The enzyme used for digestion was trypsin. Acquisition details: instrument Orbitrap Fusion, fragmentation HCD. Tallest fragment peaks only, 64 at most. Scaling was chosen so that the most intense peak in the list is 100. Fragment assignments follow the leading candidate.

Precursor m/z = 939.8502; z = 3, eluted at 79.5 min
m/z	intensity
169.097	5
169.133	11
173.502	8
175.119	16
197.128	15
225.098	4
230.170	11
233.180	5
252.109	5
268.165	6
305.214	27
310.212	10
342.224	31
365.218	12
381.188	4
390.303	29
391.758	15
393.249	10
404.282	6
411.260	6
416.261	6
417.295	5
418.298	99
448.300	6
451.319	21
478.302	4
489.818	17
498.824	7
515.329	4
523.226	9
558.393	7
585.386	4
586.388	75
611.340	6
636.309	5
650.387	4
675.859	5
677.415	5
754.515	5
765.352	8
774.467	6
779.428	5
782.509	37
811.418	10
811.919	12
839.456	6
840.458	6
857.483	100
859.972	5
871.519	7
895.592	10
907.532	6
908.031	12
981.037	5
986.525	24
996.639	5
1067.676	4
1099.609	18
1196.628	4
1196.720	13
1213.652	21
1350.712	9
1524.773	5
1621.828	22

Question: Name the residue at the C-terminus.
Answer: The residue is arginine (R).

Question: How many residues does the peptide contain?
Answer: It contains 24 residues.

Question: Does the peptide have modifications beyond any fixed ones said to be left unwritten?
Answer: Yes, the peptide has a TMTpro tag on the N-terminus.

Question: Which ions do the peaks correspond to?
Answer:
175.119 → y1 +R
416.261 → y3 +QL
515.329 → y4 +V
857.483 → y8
986.525 → y9 +E
1099.609 → y10 +L
1213.652 → y11 +N
1350.712 → y12 +H
675.859 → y12++
1524.773 → y14 +SS
1621.828 → y15 +P
811.418 → y15++
418.298 → b1 +[+304.2071]-L
586.388 → b3 +PA
782.509 → b5 +PV
895.592 → b6 +L
996.639 → b7 +T
1067.676 → b8 +A
1196.720 → b9 +E
859.972 → b14++
981.037 → b16++ +LE
840.458 → y8-NH3
1196.628 → y11-NH3
390.303 → a1
558.393 → a3
754.515 → a5
169.097 → internal PA
169.133 → internal PV-CO
197.128 → internal PV
225.098 → internal SH
252.109 → internal HN
268.165 → internal APV
310.212 → internal PVL
365.218 → internal PAPV
411.260 → internal PVLT
478.302 → internal PAPVL
523.226 → internal PSSHN
611.340 → internal PVLTAE
636.309 → internal PSSHNL
305.214 → cleaved tag
811.919 → y15++ iso1

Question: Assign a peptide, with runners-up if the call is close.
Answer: [+304.2071]-LPAPVLTAEPSSHNLEPGSTVQLR
Conf.: very strong

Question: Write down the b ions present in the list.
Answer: b1, b3, b5, b6, b7, b8, b9, b14 and b16.

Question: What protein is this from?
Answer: Alpha-1B-glycoprotein (A1bg, Q9EPH1), residues 319 to 342.

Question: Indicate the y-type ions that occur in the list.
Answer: y1, y3, y4, y8, y9, y10, y11, y12, y14 and y15.

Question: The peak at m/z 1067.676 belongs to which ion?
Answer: That's b8 at m/z 1067.676, in other words the first 8 residues (LPAPVLTA), charge 1+.